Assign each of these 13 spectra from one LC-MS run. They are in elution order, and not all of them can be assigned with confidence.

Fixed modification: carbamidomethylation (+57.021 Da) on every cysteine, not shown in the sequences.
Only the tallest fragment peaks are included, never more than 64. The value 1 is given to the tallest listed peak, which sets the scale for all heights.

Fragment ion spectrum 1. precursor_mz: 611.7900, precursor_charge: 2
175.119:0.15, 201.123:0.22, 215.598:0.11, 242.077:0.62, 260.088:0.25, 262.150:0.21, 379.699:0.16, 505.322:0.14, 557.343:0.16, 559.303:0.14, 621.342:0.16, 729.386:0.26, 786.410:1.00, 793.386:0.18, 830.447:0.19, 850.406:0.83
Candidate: GSDLGGDM[+15.9949]VISR (probable)
Modified residues: oxidation on M8; Theoretical neutral mass: 1221.5660 Da; Mass error: -0.4 ppm; Matched intensity: 85%; Backbone bonds with an ion: 6 of 11
Matched peaks: 175.119 [y1 +R]; 262.150 [y2 +S]; 621.342 [y5 +M[+15.9949]VI]; 793.386 [y7 +GD]; 850.406 [y8 +G]; 260.088 [b3 +GSD]; 557.343 [y5-CH4SO]; 729.386 [y7-CH4SO]; 786.410 [y8-CH4SO]; 242.077 [b3-H2O]; 201.123 [int IS]

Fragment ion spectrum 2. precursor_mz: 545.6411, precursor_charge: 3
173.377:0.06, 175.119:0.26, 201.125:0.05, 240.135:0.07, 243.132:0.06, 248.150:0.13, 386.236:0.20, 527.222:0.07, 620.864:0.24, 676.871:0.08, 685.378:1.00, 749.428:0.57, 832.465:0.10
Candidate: HKELIQEIRNAGAR (probable)
Modified residues: none; Theoretical neutral mass: 1633.9012 Da; Mass error: +0.1 ppm; Matched intensity: 81%; Backbone bonds with an ion: 4 of 13
Matched peaks: 175.119 [y1 +R]; 620.864 [y11++]; 685.378 [y12++ +E]; 749.428 [b6]; 676.871 [y12-NH3++]; 248.150 [b2-H2O]; 243.132 [int EL]

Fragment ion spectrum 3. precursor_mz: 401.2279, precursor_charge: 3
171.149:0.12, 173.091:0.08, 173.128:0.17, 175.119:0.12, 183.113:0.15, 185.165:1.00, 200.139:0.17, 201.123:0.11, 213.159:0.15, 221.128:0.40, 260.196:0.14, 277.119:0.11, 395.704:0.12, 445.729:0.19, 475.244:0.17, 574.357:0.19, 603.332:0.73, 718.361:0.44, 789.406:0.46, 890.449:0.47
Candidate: LVVTADGGWRK (secure)
Modified residues: none; Theoretical neutral mass: 1200.6615 Da; Mass error: +0.3 ppm; Matched intensity: 72%; Backbone bonds with an ion: 5 of 10
Matched peaks: 603.332 [y5]; 718.361 [y6 +D]; 789.406 [y7 +A]; 890.449 [y8 +T]; 445.729 [y8++]; 213.159 [b2 +LV]; 185.165 [a2]; 173.091 [int TA]; 173.128 [int VT-CO]; 183.113 [int VT-H2O]; 201.123 [int VT]

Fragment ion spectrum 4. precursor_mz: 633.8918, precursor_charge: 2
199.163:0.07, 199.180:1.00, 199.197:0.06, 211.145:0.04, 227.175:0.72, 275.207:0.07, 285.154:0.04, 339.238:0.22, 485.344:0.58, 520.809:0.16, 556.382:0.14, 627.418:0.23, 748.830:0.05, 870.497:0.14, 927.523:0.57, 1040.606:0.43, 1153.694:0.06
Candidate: ILLGNEAAPLKK (secure)
Modified residues: none; Theoretical neutral mass: 1265.7707 Da; Mass error: -1.3 ppm; Matched intensity: 96%; Backbone bonds with an ion: 8 of 11
Matched peaks: 275.207 [y2 +KK]; 485.344 [y4 +PL]; 556.382 [y5 +A]; 627.418 [y6 +A]; 870.497 [y8 +NE]; 927.523 [y9 +G]; 1040.606 [y10 +L]; 520.809 [y10++]; 1153.694 [y11 +L]; 227.175 [b2 +IL]; 199.180 [a2]; 211.145 [int PL]; 285.154 [int LGN]; 339.238 [int PLK]

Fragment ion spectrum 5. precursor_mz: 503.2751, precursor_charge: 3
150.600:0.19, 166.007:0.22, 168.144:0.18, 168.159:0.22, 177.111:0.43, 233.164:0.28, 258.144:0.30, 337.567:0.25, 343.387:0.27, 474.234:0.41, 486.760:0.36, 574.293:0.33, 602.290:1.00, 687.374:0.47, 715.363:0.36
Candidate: TRSEQIKELFEK (probable)
Modified residues: none; Theoretical neutral mass: 1506.8042 Da; Mass error: -0.5 ppm; Matched intensity: 61%; Backbone bonds with an ion: 4 of 11
Matched peaks: 474.234 [b4]; 602.290 [b5 +Q]; 715.363 [b6 +I]; 486.760 [b8++ +KE]; 258.144 [y2-H2O]; 574.293 [a5]; 687.374 [a6]

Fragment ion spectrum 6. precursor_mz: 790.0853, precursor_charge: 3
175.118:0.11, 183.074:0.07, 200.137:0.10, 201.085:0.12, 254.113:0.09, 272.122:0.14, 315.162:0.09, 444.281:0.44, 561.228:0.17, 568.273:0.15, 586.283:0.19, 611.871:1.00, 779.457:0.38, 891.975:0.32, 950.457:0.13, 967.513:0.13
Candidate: EAAAKDPSNFDPRHFLKPSIK (probable)
Modified residues: none; Theoretical neutral mass: 2367.2335 Da; Mass error: +0.2 ppm; Matched intensity: 90%; Backbone bonds with an ion: 5 of 20
Matched peaks: 444.281 [y4]; 611.871 [y10++]; 891.975 [y15++]; 201.085 [b2 +EA]; 272.122 [b3 +A]; 586.283 [b6 +AKD]; 183.074 [b2-H2O]; 254.113 [b3-H2O]; 568.273 [b6-H2O]; 200.137 [int AK]; 315.162 [int AKD]; 561.228 [int PSNFD]; 779.457 [int PRHFLK]

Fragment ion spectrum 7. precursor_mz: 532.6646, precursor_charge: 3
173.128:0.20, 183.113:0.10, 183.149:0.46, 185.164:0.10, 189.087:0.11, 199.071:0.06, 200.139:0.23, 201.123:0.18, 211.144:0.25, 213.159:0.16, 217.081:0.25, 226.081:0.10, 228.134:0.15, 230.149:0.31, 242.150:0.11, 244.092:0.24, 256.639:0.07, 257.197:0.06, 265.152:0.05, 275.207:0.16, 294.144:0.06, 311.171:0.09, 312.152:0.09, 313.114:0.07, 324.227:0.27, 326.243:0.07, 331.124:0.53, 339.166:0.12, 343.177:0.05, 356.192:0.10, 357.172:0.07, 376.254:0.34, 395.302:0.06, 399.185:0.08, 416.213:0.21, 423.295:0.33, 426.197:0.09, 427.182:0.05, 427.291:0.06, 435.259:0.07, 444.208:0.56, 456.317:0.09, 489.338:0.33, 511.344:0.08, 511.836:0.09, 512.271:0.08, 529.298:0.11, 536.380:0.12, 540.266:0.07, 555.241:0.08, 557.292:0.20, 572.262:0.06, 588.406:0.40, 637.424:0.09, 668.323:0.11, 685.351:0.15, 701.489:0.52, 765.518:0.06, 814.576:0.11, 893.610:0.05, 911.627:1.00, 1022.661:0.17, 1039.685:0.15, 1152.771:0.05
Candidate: unidentified

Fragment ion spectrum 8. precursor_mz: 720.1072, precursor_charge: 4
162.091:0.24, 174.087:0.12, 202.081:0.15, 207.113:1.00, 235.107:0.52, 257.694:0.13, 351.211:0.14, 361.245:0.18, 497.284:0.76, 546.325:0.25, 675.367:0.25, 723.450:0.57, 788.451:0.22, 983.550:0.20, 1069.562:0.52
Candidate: FSNSETVRQLEQEM[+15.9949]LSGHIEGQTLK (probable)
Modified residues: oxidation on M14; Theoretical neutral mass: 2876.3974 Da; Mass error: +0.8 ppm; Matched intensity: 61%; Backbone bonds with an ion: 6 of 24
Matched peaks: 361.245 [y3 +TLK]; 546.325 [y5 +GQ]; 675.367 [y6 +E]; 788.451 [y7 +I]; 1069.562 [y10 +SGH]; 235.107 [b2 +FS]; 207.113 [a2]; 174.087 [int SN-CO]; 202.081 [int SN]

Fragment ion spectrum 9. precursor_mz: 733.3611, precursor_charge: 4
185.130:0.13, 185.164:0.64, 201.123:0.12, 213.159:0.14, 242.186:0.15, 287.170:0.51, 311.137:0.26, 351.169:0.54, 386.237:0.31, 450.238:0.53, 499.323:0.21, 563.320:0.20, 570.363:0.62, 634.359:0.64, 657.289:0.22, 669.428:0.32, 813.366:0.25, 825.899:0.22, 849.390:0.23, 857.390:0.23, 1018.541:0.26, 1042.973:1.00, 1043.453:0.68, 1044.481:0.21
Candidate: LVEM[+15.9949]HADSREEIESAQAGDIVAIVGM[+15.9949]K (probable)
Modified residues: oxidation on M4 and oxidation on M26; Theoretical neutral mass: 2929.4161 Da; Mass error: -0.3 ppm; Matched intensity: 75%; Backbone bonds with an ion: 8 of 26
Matched peaks: 351.169 [y3 +GM[+15.9949]K]; 450.238 [y4 +V]; 563.320 [y5 +I]; 634.359 [y6 +A]; 213.159 [b2 +LV]; 657.289 [b11++]; 857.390 [b15++]; 1042.973 [b19++]; 287.170 [y3-CH4SO]; 386.237 [y4-CH4SO]; 499.323 [y5-CH4SO]; 570.363 [y6-CH4SO]; 669.428 [y7-CH4SO]; 813.366 [b14-NH3++]; 185.164 [a2]; 185.130 [int AI]

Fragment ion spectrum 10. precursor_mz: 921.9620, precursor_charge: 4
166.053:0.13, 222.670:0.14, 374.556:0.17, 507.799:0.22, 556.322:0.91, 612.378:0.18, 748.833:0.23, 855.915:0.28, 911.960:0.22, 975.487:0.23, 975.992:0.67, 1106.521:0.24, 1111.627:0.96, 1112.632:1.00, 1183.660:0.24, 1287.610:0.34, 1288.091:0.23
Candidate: not identified

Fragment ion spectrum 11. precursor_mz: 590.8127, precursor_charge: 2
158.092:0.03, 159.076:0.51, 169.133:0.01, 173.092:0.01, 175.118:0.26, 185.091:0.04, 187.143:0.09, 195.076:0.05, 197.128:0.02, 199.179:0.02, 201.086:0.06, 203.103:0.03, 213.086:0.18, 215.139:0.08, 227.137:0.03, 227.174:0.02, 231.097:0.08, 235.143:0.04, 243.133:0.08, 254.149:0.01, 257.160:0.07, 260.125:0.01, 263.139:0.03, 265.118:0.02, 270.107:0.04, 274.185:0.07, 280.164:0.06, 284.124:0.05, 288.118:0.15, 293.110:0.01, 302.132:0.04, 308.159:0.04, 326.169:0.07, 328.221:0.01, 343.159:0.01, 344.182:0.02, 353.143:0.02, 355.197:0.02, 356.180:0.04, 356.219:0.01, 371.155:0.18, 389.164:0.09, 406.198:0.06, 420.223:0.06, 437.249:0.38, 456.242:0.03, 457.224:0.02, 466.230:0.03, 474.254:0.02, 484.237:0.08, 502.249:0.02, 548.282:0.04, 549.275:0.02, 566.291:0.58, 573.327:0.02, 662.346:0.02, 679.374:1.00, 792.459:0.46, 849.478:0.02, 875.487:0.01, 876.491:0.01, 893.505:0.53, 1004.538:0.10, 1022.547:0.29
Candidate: none found

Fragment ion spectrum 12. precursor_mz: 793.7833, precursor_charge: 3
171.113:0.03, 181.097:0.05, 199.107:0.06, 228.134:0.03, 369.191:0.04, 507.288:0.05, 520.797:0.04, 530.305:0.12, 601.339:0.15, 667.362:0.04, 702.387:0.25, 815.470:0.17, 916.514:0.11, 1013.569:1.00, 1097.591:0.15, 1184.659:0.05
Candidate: WTVINALELGVAVPTITAAVNAR (probable)
Modified residues: none; Theoretical neutral mass: 2378.3322 Da; Mass error: -1.7 ppm; Matched intensity: 95%; Backbone bonds with an ion: 7 of 22
Matched peaks: 530.305 [y5]; 601.339 [y6 +A]; 702.387 [y7 +T]; 815.470 [y8 +I]; 916.514 [y9 +T]; 1013.569 [y10 +P]; 507.288 [y10++]; 1097.591 [b10]; 369.191 [b3-H2O]; 171.113 [int LG]; 181.097 [int PT-H2O]; 199.107 [int PT]; 228.134 [int IN]

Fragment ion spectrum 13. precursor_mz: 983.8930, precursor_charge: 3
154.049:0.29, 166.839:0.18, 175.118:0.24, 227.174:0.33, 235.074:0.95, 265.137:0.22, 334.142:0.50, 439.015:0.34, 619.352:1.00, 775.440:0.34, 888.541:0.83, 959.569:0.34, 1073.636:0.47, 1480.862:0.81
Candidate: SM[+15.9949]VAELIVLANQAIASHLLALGVPAIYR (probable)
Modified residues: oxidation on M2; Theoretical neutral mass: 2948.6521 Da; Mass error: +1.7 ppm; Matched intensity: 78%; Backbone bonds with an ion: 8 of 27
Matched peaks: 175.118 [y1 +R]; 619.352 [y5]; 775.440 [y7 +GV]; 888.541 [y8 +L]; 959.569 [y9 +A]; 1480.862 [y14]; 235.074 [b2 +SM[+15.9949]]; 334.142 [b3 +V]; 227.174 [int LI]

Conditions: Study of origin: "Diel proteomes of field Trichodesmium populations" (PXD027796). Field populations of the nitrogen-fixing cyanobacterium Trichodesmium were sampled over a diel cycle in the subtropical Atlantic to follow day-night oscillations of the proteome. Colonies were collected in biological triplicate at several time points, and the study asks how photosynthesis and nitrogen fixation can occur together during the day. Hand-picked colonies rinsed in filtered seawater, collected on 0.2 µm filters and flash frozen; SDS protein extraction, tube-gel trypsin digestion; 4 h C18 nanoLC gradient on a Q Exactive HF, MS1 m/z 380-1280, data-dependent acquisition. Sample conditions: organism: Trichodesmium; material: colonies of mixed morphology; setting: open ocean surface, subtropical Atlantic; extract: SDS protein extract, tryptic digest. Cleaved with trypsin. Acquired on Q Exactive HF.